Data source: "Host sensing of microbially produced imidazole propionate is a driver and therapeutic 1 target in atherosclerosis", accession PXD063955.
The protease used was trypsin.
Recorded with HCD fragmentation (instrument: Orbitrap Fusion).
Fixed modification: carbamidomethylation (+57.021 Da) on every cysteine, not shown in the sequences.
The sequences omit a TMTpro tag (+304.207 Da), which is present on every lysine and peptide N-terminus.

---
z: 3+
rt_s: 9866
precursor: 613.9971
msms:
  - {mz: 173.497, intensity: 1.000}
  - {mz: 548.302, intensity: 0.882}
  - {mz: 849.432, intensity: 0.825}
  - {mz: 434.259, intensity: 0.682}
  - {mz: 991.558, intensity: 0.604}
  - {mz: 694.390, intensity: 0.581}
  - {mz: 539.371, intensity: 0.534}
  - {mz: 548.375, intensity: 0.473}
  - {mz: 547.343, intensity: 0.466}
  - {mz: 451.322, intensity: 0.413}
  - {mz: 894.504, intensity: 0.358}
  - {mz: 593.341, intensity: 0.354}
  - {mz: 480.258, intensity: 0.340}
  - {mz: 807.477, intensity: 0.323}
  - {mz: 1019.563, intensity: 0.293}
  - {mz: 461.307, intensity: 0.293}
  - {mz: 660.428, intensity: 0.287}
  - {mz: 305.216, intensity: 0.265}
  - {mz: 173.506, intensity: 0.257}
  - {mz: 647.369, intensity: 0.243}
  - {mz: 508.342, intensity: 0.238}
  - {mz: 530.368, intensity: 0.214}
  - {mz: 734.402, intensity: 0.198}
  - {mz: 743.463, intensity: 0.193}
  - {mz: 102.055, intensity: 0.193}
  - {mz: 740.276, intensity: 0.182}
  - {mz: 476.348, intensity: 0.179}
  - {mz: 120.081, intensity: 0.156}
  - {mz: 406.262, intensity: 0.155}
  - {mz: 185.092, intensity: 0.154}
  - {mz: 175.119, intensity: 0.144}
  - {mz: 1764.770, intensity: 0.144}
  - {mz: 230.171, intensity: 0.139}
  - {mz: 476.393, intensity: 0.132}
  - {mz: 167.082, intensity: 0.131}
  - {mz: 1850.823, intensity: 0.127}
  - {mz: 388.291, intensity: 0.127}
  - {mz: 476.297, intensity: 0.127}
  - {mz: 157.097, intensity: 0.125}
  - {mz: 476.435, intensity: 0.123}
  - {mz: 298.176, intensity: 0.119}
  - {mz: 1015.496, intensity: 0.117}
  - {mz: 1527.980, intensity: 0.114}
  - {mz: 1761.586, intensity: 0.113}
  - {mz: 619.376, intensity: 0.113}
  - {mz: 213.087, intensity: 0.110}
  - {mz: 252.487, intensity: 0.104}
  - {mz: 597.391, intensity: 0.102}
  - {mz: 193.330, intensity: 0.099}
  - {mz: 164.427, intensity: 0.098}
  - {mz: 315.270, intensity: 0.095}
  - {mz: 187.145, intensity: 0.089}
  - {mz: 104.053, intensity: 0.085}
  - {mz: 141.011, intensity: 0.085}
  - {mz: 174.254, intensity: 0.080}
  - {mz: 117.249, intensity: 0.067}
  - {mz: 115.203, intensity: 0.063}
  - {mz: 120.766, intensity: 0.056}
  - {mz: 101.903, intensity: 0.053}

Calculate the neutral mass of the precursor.
It is 1838.969 Da, since (m/z − 1.00728) × 3 gives that value.

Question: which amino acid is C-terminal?
It is arginine (R).

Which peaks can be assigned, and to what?
mz,ion
102.055,imm. E
120.081,imm. F
157.097,int. PS-28
167.082,int. PS-18
175.119,y1
185.092,int. PS
213.087,int. DP
298.176,int. PSL
305.216,cleaved tag
406.262,a1
434.259,b1
480.258,y4
548.302,b2
593.341,y5
619.376,a3
647.369,b3
694.390,y6
734.402,b4
807.477,y7
849.432,b5
894.504,y8
991.558,y9
1015.496,b7-18

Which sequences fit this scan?
- ENVSDPSLTITFGR | confident

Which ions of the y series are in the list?
y1, y4, y5, y6, y7, y8 and y9.

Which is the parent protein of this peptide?
Lysosome-associated membrane glycoprotein 1 (Lamp1, P11438), residues 77 to 90.

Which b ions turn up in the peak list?
b1, b2, b3, b4 and b5.

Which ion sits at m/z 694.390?
The peak at m/z 694.390 is y6: the last 6 residues (TITFGR), charge 1+.